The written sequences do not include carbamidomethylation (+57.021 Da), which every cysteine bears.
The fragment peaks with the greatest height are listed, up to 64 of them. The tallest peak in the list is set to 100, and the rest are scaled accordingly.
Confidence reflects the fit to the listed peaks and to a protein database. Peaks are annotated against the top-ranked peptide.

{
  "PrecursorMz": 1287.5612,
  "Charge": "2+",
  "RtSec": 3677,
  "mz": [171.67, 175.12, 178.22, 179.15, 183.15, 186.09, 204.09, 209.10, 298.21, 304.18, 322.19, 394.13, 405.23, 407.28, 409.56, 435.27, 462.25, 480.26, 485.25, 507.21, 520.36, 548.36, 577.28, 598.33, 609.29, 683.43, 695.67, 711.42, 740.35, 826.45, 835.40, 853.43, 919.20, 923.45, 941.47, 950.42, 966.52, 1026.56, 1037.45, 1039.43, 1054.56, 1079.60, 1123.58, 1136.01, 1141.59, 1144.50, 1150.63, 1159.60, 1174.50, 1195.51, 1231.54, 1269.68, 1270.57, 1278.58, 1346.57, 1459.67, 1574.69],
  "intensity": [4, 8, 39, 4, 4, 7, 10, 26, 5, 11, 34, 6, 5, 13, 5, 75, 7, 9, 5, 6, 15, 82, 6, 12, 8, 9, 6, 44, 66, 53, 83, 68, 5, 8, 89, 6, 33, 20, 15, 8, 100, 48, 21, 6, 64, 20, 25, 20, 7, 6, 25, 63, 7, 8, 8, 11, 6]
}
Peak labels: 175.12 y(1) +R; 480.26 y(4) +SFA; 609.29 y(5) +E; 835.40 y(7) +PE; 950.42 y(8) +D; 1037.45 y(9) +S; 1174.50 y(10) +H; 1231.54 y(11) +G; 1346.57 y(12) +D; 1459.67 y(13) +L; 1574.69 y(14) +D; 1039.43 y(19)^2+; 1144.50 y(21)^2+ +PL; 186.09 b(2) +GQ; 462.25 y(4)-H2O; 1136.01 y(21)-NH3^2+; 1278.58 precursor-H2O^2+
Candidate sequences:
#1 GQTPLTEGSEDLDGHSDPEESFAR 0.99
Mods: none | Formula: C106H160N30O45 | Calculated mass: 2573.1154 Da | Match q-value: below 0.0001 | Protein match: Reticulophagy regulator 3 (RETREG3, Q86VR2) | Residues: 305-328 | Taxon: Homo sapiens | Observed mass: 2573.108 Da

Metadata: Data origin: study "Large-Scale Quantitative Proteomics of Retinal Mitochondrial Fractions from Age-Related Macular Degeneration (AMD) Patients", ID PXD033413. The sample is from Homo sapiens. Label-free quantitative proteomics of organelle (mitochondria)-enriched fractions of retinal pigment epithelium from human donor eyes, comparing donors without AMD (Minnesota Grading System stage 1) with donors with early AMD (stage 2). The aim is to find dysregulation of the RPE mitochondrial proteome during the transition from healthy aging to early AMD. The sample: material: retinal pigment epithelium, organelle-enriched fraction; clinical group: no AMD (Minnesota Grading System stage 1). Protease: trypsin. Instrument = Orbitrap Fusion Lumos.